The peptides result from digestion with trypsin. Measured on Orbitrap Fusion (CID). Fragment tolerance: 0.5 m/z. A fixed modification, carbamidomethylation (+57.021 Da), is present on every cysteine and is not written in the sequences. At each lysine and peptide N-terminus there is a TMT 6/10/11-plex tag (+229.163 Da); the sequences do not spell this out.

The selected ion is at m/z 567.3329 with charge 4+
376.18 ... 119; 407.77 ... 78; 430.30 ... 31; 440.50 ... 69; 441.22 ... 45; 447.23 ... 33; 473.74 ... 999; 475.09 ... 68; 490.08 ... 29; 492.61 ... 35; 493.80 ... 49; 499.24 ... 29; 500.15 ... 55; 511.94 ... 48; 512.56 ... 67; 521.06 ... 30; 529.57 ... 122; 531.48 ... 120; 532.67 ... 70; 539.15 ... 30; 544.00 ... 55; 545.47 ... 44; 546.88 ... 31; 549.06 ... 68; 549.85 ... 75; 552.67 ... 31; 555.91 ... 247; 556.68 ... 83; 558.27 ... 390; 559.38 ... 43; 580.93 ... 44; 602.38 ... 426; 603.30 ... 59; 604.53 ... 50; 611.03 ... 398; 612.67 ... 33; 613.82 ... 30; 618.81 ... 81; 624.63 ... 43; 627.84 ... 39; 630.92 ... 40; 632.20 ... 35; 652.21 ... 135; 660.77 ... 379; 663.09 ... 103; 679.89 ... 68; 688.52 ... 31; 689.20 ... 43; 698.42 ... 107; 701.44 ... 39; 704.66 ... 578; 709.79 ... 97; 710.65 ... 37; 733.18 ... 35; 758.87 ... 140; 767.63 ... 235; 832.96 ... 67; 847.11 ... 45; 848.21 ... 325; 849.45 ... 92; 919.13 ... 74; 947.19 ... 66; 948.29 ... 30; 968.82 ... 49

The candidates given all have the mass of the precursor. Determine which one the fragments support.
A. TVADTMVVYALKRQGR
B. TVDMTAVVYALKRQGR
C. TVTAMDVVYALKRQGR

The answer is C, TVTAMDVVYALKRQGR.

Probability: 0.99
Labelled peaks:
mz,ion
430.30,b2
473.74,y10+++
529.57,y7++
531.48,b3
555.91,y12+++
602.38,b4
603.30,b4 M+1
611.03,y8++
660.77,y9++
698.42,b15+++
709.79,y10++
767.63,y11++
848.21,b6